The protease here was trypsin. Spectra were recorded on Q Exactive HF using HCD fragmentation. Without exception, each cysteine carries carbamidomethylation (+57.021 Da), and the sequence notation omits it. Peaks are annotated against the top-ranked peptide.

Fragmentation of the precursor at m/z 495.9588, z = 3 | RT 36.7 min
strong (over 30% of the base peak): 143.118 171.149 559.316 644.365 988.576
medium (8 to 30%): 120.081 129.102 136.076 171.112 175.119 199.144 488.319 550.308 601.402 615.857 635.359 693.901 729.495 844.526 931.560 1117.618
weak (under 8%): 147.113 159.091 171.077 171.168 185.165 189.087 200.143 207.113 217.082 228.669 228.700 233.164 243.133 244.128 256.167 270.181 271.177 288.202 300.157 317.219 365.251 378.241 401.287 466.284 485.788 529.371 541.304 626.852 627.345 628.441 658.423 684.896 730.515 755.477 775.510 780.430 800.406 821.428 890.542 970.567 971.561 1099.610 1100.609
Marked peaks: 175.119 = y1, 288.202 = y2, 401.287 = y3, 488.319 = y4, 601.402 = y5, 729.495 = y6, 365.251 = y6++, 844.526 = y7, 931.560 = y8, 466.284 = y8++, 988.576 = y9, 1117.618 = y10, 559.316 = y10++, 615.857 = y11++, 644.365 = y12++, 693.901 = y13++, 199.144 = b2, 256.167 = b3, 271.177 = y2-NH3, 970.567 = y9-H2O, 971.561 = y9-NH3, 485.788 = y9-H2O++, 1099.610 = y10-H2O, 550.308 = y10-H2O++, 635.359 = y12-H2O++, 684.896 = y13-H2O++, 171.149 = a2, 143.118 = internal GL-CO, 171.112 = internal GL, 243.133 = internal LE, 244.128 = internal DK, 270.181 = internal VGL, 300.157 = internal GLE, 1100.609 = y10-H2O 13C
ID: VVGLEGSDKLSILR
Confidence: very high, 99%
Elemental formula: C65H116N18O21
Calculated monoisotopic mass: 1484.8562 Da
Explained intensity: 79%
Precursor neutral mass: 1484.855 Da
Order taken from the database: none